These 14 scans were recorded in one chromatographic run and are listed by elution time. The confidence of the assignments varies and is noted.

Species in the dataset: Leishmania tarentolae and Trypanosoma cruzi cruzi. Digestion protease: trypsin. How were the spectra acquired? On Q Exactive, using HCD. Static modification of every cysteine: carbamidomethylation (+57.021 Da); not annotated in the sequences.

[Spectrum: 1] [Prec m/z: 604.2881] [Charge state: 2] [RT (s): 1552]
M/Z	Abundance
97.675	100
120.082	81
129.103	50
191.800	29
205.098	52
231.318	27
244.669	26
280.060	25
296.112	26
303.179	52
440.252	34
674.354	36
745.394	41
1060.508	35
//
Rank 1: FGEEAEKQNR [highly likely]
Molecular formula: C50H78N16O19; Theoretical neutral mass: 1206.5629 Da; Mass error: -1.0 ppm; From protein: Fungal lipase-type domain-containing protein (LtaPh_3521900, A0A640KYU5); Residues: 41-50; Precursor neutral mass: 1206.562 Da
Fragment ions: 120.08 [imm. F]; 205.10 [b(2)]; 745.39 [y(6)]; 674.35 [y(5)]; 1060.51 [y(9)]

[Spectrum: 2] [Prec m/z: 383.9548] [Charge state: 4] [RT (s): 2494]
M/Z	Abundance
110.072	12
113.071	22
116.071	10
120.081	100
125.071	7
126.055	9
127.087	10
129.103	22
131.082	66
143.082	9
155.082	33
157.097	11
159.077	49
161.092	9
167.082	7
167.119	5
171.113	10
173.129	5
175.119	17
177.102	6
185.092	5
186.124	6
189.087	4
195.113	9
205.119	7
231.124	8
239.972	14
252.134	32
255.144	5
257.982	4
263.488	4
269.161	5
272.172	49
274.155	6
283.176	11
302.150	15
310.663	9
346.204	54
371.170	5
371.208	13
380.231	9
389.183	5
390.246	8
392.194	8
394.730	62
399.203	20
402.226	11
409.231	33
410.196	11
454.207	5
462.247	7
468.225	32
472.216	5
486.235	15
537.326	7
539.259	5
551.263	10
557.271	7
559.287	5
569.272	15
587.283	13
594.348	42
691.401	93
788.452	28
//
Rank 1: ASPPGFSTPPGKHPR [almost certain]
Molecular formula: C69H105N21O19; Theoretical neutral mass: 1531.7896 Da; Mass error: +0.3 ppm; From protein: Uncharacterized protein (LtaPh_3549900, A0A640KU21); Residues: 36-50; Precursor neutral mass: 1531.790 Da
Fragment ions: 120.08 [imm. F]; 691.40 [y(6)]; 131.08 [a(2)]; 394.73 [y(7) 2+]; 346.20 [y(6) 2+]; 159.08 [b(2)]; 272.17 [y(2)]; 594.35 [y(5)]; 409.23 [y(3)]; 155.08 [int PG]; 252.13 [int PPG]; 788.45 [y(7)]; 399.20 [int PPGF]; 175.12 [y(1)]; 486.24 [int PPGFS]; 302.15 [int PGF]; 587.28 [int PPGFST]; 110.07 [imm. H]; 283.18 [int PGK]; 157.10 [int SP-CO]; 127.09 [int PG-CO]; 195.11 [int PP]; 161.09 [int ST-CO]; 380.23 [int PPGK]; 392.19 [b(5)-H2O]; 557.27 [b(6)]; 537.33 [y(4)]; 205.12 [y(3) 2+]; 167.08 [int SP-H2O]; 186.12 [int GK]; 255.14 [y(2)-NH3]; 185.09 [int SP]; 167.12 [int PP-CO]; 539.26 [b(6)-H2O]; 389.18 [int PGFS]; 263.49 [y(7) 3+]; 189.09 [int ST]

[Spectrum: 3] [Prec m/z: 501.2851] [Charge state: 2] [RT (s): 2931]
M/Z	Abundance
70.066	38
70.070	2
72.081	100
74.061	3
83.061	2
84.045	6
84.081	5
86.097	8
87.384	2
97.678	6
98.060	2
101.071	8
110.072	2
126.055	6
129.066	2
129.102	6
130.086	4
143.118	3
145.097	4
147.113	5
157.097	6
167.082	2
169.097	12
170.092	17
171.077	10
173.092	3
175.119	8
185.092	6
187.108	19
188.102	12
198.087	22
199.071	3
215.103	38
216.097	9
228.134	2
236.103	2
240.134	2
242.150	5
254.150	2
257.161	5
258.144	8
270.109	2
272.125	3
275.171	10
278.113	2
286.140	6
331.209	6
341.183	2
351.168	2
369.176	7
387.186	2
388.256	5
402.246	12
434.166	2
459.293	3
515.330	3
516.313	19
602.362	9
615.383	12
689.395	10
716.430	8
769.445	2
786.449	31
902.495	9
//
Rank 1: VDATVGAIQK [almost certain]
Molecular formula: C43H76N12O15; Theoretical neutral mass: 1000.5553 Da; Mass error: +0.3 ppm; From protein: Uncharacterized protein (LtaPh_0303100, A0A640K7A1); Residues: 219-228; Precursor neutral mass: 1000.556 Da
Fragment ions: 72.08 [imm. V]; 215.10 [b(2)]; 516.31 [y(5)]; 187.11 [a(2)]; 615.38 [y(6)]; 275.17 [y(2)]; 902.50 [y(9)]; 101.07 [imm. Q]; 86.10 [imm. L/I]; 258.14 [a(3)]; 716.43 [y(7)]; 369.18 [b(4)-H2O]; 286.14 [b(3)]; 157.10 [int VG]; 129.10 [y(1)-H2O]; 84.05 [imm. Q-NH3]; 242.15 [int IQ]; 147.11 [y(1)]; 388.26 [y(3)]; 84.08 [imm. K-NH3]; 257.16 [y(2)-H2O]; 145.10 [int AT-CO]; 130.09 [y(1)-NH3]; 173.09 [int AT]; 74.06 [imm. T]; 459.29 [y(4)]; 129.07 [int GA]; 387.19 [b(4)]; 228.13 [int VGA]
Likely also present: QSPSSLAGVR [z=2] - 175.12 [y(1)]; 216.10 [b(2)]; 331.21 [y(3)]; 402.25 [y(4)]; 515.33 [y(5)]; 602.36 [y(6)]; 689.40 [y(7)]; 786.45 [y(8)]

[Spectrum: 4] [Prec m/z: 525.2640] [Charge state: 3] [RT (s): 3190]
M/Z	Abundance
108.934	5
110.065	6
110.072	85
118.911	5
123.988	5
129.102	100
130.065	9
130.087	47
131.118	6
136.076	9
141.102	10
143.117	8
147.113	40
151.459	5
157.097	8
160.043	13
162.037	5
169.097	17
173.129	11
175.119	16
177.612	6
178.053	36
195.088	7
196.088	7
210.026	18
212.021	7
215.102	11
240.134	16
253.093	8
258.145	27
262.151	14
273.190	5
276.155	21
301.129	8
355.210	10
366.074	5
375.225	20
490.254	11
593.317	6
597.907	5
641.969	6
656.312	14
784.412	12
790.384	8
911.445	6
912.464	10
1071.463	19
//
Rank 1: KPTRWDYHDVEK [highly likely]
Molecular formula: C71H104N20O21; Theoretical neutral mass: 1572.7685 Da; Mass error: +1.1 ppm; From protein: Uncharacterized protein (LtaPh_2409100, A0A640KI98); Residues: 790-801; Precursor neutral mass: 1572.770 Da
Fragment ions: 129.10 [y(1)-H2O]; 110.07 [imm. H]; 130.09 [y(1)-NH3]; 147.11 [y(1)]; 258.15 [y(2)-H2O]; 276.16 [y(2)]; 375.23 [y(3)]; 656.31 [int PTRWD]; 784.41 [b(6)]; 490.25 [y(4)]; 355.21 [int PTR]; 136.08 [imm. Y]; 790.38 [y(6)]

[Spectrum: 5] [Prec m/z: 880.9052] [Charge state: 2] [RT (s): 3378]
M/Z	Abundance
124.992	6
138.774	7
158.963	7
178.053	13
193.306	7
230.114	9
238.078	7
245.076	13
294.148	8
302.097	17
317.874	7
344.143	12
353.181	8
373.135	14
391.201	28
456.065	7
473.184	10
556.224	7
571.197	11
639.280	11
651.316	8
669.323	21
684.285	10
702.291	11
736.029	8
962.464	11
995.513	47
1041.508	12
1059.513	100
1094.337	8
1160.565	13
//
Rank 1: LDDEGATPPSASGATPM[Oxidation]K [highly likely]
Molecular formula: C72H117N19O30S; Theoretical neutral mass: 1759.7934 Da; Mass error: +1.4 ppm; From protein: Uncharacterized protein (LtaPh_3535400, A0A640KU25); Residues: 306-323; Precursor neutral mass: 1759.796 Da
Fragment ions: 1059.51 [y(11)]; 995.51 [y(11)-CH4SO]; 391.20 [y(3)]; 302.10 [int DEG]; 373.14 [int DEGA]; 245.08 [int DE]; 1160.57 [y(12)]; 1041.51 [y(11)-H2O]; 344.14 [b(3)]; 962.46 [y(10)]; 702.29 [b(7)]; 473.18 [b(4)]; 684.29 [b(7)-H2O]; 230.11 [int GAT]; 353.18 [int PPSA]; 294.15 [y(2)]

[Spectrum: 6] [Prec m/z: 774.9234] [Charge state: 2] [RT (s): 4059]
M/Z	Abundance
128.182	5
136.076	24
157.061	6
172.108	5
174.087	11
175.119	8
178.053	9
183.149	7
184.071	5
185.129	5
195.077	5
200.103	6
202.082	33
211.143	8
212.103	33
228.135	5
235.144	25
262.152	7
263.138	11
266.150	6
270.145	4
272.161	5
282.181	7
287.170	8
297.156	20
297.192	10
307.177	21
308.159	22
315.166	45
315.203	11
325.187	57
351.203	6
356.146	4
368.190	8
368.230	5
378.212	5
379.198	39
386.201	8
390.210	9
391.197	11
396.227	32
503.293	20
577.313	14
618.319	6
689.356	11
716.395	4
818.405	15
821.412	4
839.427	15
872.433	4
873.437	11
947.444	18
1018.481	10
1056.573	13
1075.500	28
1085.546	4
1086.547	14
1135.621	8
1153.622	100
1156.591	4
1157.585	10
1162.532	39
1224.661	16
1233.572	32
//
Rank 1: NPLAPPATAAASATPAK [highly likely]
Molecular formula: C68H113N19O22; Theoretical neutral mass: 1547.8308 Da; Mass error: +1.0 ppm; From protein: Uncharacterized protein (LtaPh_1503300, A0A640KHI2); Residues: 592-608; Precursor neutral mass: 1547.832 Da
Fragment ions: 1153.62 [y(13)]; 325.19 [b(3)]; 379.20 [b(4)-NH3]; 212.10 [b(2)]; 396.23 [b(4)]; 308.16 [b(3)-NH3]; 307.18 [b(3)-H2O]; 1224.66 [y(14)]; 577.31 [y(13) 2+]; 1056.57 [y(12)]; 315.20 [y(3)]; 297.19 [a(3)]; 211.14 [int PL]; 1135.62 [y(13)-H2O]; 282.18 [int PLA]; 183.15 [int PL-CO]; 266.15 [int APP]; 368.23 [a(4)]; 195.08 [b(2)-NH3]; 378.21 [b(4)-H2O]; 185.13 [int LA]; 716.40 [y(8)]; 270.15 [int PAT]
Likely also present: NSLASGAEEADIQSR [z=2] - 175.12 [y(1)]; 202.08 [b(2)]; 262.15 [y(2)]; 315.17 [b(3)]; 386.20 [b(4)]; 390.21 [y(3)]; 503.29 [y(4)]; 618.32 [y(5)]; 689.36 [y(6)]; 818.41 [y(7)]; 947.44 [y(8)]; 1018.48 [y(9)]; 1075.50 [y(10)]; 1162.53 [y(11)]; 1233.57 [y(12)]

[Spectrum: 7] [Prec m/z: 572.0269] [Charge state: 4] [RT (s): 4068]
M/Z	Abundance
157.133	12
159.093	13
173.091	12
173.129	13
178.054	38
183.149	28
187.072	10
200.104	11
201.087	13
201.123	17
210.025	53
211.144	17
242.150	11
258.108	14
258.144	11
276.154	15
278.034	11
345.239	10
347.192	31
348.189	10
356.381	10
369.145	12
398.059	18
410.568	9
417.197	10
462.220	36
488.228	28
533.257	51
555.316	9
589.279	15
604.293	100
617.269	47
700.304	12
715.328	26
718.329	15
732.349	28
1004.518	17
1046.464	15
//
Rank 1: REMAETAEAGHVASLQAADAEK [almost certain]
Molecular formula: C93H153N29O36S; Theoretical neutral mass: 2284.0754 Da; Mass error: +1.4 ppm; From protein: Uncharacterized protein (LtaPh_2209500, A0A640KGX4); Residues: 1140-1161; Precursor neutral mass: 2284.078 Da
Fragment ions: 604.29 [y(6)]; 533.26 [y(5)]; 617.27 [b(5)]; 462.22 [y(4)]; 347.19 [y(3)]; 732.35 [y(7)]; 488.23 [b(4)]; 715.33 [y(7)-NH3]; 201.12 [int SL]; 718.33 [b(6)]; 1046.46 [b(10)]; 589.28 [a(5)]; 276.15 [y(2)]; 258.11 [int EAG]; 201.09 [int AE]; 173.13 [int SL-CO]; 700.30 [b(6)-H2O]; 173.09 [int TA]; 258.14 [y(2)-H2O]; 242.15 [int LQ]; 200.10 [int QA]; 417.20 [b(3)]; 187.07 [int AD]

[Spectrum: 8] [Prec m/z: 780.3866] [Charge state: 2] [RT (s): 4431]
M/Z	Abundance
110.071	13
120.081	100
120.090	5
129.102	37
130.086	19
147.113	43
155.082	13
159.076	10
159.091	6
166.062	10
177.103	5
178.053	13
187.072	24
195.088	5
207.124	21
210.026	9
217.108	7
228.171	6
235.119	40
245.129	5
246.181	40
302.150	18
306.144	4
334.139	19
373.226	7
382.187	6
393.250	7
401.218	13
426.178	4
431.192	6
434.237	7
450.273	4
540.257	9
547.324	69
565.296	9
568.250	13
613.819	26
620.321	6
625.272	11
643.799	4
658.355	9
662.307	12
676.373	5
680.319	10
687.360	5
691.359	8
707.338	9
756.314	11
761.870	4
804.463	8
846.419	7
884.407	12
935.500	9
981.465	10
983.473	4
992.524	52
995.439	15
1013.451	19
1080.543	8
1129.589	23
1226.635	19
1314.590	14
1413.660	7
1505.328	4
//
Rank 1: GEFPHGMKEPGFVK [almost certain]
Molecular formula: C72H106N18O19S; Theoretical neutral mass: 1558.7602 Da; Mass error: -1.0 ppm; Precursor neutral mass: 1558.759 Da
Fragment ions: 120.08 [imm. F]; 547.32 [y(5)]; 992.52 [y(9)]; 147.11 [y(1)]; 235.12 [int PH]; 246.18 [y(2)]; 129.10 [y(1)-H2O]; 613.82 [y(11) 2+]; 187.07 [b(2)]; 1129.59 [y(10)]; 207.12 [int PH-CO]; 1013.45 [b(9)]; 130.09 [y(1)-NH3]; 334.14 [b(3)]; 1226.64 [y(11)]; 302.15 [int PGF]; 995.44 [b(9)-H2O]; 1314.59 [b(12)]; 110.07 [imm. H]; 568.25 [b(5)]; 155.08 [int PG]; 401.22 [int PGFV]; 884.41 [b(8)]; 625.27 [b(6)]; 756.31 [b(7)]; 680.32 [int PHGMKE]; 159.08 [a(2)]; 540.26 [a(5)]; 565.30 [y(10) 2+]; 935.50 [y(8)]; 658.36 [y(6)-H2O]; 707.34 [b(13) 2+]; 804.46 [y(7)]; 393.25 [y(3)]; 1413.66 [b(13)]; 382.19 [int FPH]; 228.17 [y(2)-H2O]; 431.19 [b(4)]; 676.37 [y(6)]; 687.36 [y(12) 2+]; 195.09 [int HG]; 245.13 [int FP]; 306.14 [a(3)]; 450.27 [y(4)]

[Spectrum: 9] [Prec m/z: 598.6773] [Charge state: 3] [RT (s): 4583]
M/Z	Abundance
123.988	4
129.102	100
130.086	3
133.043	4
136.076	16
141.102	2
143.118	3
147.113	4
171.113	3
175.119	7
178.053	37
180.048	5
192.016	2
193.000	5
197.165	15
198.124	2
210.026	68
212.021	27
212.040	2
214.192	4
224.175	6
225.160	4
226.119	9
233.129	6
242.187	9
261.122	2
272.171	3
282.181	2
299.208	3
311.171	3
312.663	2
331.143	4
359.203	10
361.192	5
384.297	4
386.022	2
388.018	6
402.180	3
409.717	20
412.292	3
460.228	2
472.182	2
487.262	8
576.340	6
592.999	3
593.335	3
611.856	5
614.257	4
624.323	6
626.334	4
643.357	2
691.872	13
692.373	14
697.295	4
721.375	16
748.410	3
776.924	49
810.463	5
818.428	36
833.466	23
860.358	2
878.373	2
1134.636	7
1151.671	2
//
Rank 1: KLGLCAPQVALSRQPR [almost certain]
Molecular formula: C77H136N26O21S; Theoretical neutral mass: 1793.0094 Da; Mass error: +0.4 ppm; From protein: Uncharacterized protein (LtaPh_0301400, A0A640KCN9); Residues: 15-30; Precursor neutral mass: 1793.010 Da
Fragment ions: 776.92 [y(14) 2+]; 833.47 [y(15) 2+]; 692.37 [y(12) 2+ isotope]; 691.87 [y(12) 2+]; 242.19 [b(2)]; 175.12 [y(1)]; 1134.64 [b(11)-NH3]; 576.34 [b(11) 2+]; 224.18 [b(2)-H2O]; 611.86 [y(11) 2+]; 810.46 [b(15) 2+]; 384.30 [a(4)]; 133.04 [imm. C(cam)]; 331.14 [int GLC]; 214.19 [a(2)]; 626.33 [b(6)-NH3]; 225.16 [b(2)-NH3]; 272.17 [y(2)]; 748.41 [y(13) 2+]; 593.34 [precursor-NH3 3+ isotope]; 299.21 [b(3)]; 593.00 [precursor-NH3 3+]; 412.29 [b(4)]; 402.18 [int GLCA]; 282.18 [b(3)-NH3]; 643.36 [b(6)]; 141.10 [b(3)-H2O 2+]; 1151.67 [b(11)]
Likely also present: YPQSWDTVPPHQPSR [z=3] - 261.12 [b(2)]; 359.20 [y(3)]; 487.26 [y(4)]; 624.32 [y(5)]; 721.38 [y(6)]; 818.43 [y(7)]; 878.37 [b(7)]

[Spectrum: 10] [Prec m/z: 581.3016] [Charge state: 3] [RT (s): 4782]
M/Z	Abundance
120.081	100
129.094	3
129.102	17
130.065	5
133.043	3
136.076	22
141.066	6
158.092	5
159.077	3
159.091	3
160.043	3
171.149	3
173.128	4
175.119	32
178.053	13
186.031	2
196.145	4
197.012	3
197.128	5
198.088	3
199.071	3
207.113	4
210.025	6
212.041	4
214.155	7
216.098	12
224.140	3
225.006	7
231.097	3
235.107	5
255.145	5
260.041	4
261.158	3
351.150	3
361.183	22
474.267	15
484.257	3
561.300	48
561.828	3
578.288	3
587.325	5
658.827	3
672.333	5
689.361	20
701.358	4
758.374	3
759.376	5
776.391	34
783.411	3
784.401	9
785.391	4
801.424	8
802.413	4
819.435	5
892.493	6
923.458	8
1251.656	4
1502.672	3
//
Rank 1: QLKAYGGTFSQSIGER [highly likely]
Molecular formula: C76H120N22O25; Theoretical neutral mass: 1740.8795 Da; Mass error: +2.0 ppm; From protein: Dead/DEAH box helicase-like protein (LtaPh_0908600, A0A640KF27); Residues: 63-78; Precursor neutral mass: 1740.883 Da
Fragment ions: 120.08 [imm. F]; 561.30 [y(5)]; 776.39 [y(7)]; 175.12 [y(1)]; 136.08 [imm. Y]; 361.18 [y(3)]; 689.36 [y(6)]; 474.27 [y(4)]; 216.10 [int SQ]; 923.46 [y(8)]; 801.42 [b(8)-H2O]; 214.16 [a(2)]; 141.07 [int GT-H2O]; 819.44 [b(8)]; 235.11 [int AY]; 587.33 [b(5)-NH3]; 158.09 [y(1)-NH3]; 672.33 [y(6)-NH3]; 802.41 [b(8)-NH3]; 207.11 [int AY-CO]; 701.36 [b(7)-NH3]; 198.09 [int SQ-H2O]; 758.37 [y(7)-H2O]; 159.08 [int GT]; 224.14 [b(2)-H2O]

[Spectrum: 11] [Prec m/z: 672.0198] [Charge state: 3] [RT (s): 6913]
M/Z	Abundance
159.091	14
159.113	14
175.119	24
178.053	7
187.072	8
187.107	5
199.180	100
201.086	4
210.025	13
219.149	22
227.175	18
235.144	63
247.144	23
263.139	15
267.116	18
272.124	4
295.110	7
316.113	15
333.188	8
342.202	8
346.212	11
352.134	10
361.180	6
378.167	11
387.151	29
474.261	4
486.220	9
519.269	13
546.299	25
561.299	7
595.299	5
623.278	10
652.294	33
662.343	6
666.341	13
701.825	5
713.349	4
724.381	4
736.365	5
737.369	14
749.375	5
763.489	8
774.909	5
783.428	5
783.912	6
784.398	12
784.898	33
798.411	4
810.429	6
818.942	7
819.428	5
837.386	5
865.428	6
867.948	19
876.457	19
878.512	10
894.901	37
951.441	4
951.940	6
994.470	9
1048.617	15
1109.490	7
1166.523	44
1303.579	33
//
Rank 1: YVDATSPWRNPLRWPR [highly likely]
Molecular formula: C93H136N28O23; Theoretical neutral mass: 2013.0333 Da; Mass error: +2.1 ppm; From protein: G domain-containing protein (LtaPh_3527800, A0A640KT56); Residues: 458-473; Precursor neutral mass: 2013.038 Da
Fragment ions: 235.14 [a(2)]; 546.30 [y(13) 3+]; 175.12 [y(1)]; 876.46 [y(14) 2+]; 867.95 [y(14)-NH3 2+]; 263.14 [b(2)]; 159.09 [imm. W]; 666.34 [precursor-NH3 3+]; 378.17 [b(3)]; 818.94 [y(13) 2+]; 810.43 [y(13)-NH3 2+]; 774.91 [y(12)-NH3 2+]; 783.43 [y(12) 2+]
Likely also present: LIDAEAVHGDEQAFWSAR [z=3] - 227.18 [b(2)]; 333.19 [y(3)]; 342.20 [b(3)]; 519.27 [y(4)]; 737.37 [y(6)]; 865.43 [y(7)]; 994.47 [y(8)]; 1166.52 [y(10)]; 1303.58 [y(11)]

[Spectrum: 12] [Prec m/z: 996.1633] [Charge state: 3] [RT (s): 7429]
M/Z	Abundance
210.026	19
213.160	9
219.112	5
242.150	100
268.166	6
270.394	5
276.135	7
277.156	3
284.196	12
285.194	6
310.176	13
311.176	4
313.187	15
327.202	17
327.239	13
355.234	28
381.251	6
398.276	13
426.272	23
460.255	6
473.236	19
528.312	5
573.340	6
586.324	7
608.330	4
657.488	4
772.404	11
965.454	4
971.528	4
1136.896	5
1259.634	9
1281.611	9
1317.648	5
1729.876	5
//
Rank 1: AAVLAFQNGNPPERFDTKEEWLYYK [highly likely]
Molecular formula: C139H200N34O40; Theoretical neutral mass: 2985.4661 Da; Mass error: +0.7 ppm; From protein: Small ribosomal subunit protein mS41 (LtaPh_3306500, A0A640KQY2); Residues: 106-130; Precursor neutral mass: 2985.468 Da
Fragment ions: 242.15 [b(3)]; 355.23 [b(4)]; 426.27 [b(5)]; 473.24 [y(3)]; 327.24 [a(4)]; 310.18 [y(2)]; 398.28 [a(5)]; 284.20 [int AVL]; 772.40 [y(5)]; 213.16 [int VL]; 1259.63 [y(9)]; 586.32 [y(4)]; 276.14 [int FQ]; 460.26 [int LAFQ]; 573.34 [b(6)]; 219.11 [int AF]; 277.16 [int LY]

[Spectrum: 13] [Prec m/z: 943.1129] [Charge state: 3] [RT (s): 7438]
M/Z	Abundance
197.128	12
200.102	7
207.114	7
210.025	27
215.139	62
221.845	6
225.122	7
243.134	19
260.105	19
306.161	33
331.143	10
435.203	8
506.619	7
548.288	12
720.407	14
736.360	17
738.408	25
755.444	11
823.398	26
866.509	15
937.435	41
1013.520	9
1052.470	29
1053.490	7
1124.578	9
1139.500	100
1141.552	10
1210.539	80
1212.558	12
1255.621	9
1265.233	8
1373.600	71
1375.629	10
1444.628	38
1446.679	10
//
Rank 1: ELPRELKEEMQAYASDNSSTLEMR [almost certain]
Molecular formula: C117H191N33O44S2; Theoretical neutral mass: 2826.3164 Da; Mass error: +0.2 ppm; From protein: Uncharacterized protein (LtaPh_3654300, A0A640KW84); Residues: 269-292; Precursor neutral mass: 2826.317 Da
Fragment ions: 1139.50 [y(10)]; 1210.54 [y(11)]; 1373.60 [y(12)]; 215.14 [a(2)]; 937.44 [y(8)]; 1444.63 [y(13)]; 306.16 [y(2)]; 1052.47 [y(9)]; 823.40 [y(7)]; 738.41 [b(6)]; 243.13 [b(2)]; 260.11 [int MQ]; 736.36 [y(6)]; 866.51 [b(7)]; 720.41 [b(6)-H2O]; 548.29 [y(4)]; 331.14 [int MQA]; 1124.58 [b(9)]; 1255.62 [b(10)]; 435.20 [y(3)]; 225.12 [b(2)-H2O]; 200.10 [int QA]

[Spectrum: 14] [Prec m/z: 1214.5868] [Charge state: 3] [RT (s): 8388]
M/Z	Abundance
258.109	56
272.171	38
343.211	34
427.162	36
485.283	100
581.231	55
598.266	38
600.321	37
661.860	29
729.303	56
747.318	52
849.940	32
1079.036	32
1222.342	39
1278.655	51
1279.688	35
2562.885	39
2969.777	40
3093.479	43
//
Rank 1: QEWATMLPTSAFAGLEESDEAVEHLSLVDAAAPR [about even]
Precursor neutral mass: 3640.739 Da
Fragment ions: 485.28 [y(5)]; 729.30 [b(6)-H2O]; 258.11 [b(2)]; 747.32 [b(6)]; 1278.66 [y(12)]; 272.17 [y(2)]; 598.27 [b(5)-H2O]; 600.32 [y(6)]; 427.16 [b(3)-NH3]; 343.21 [y(3)]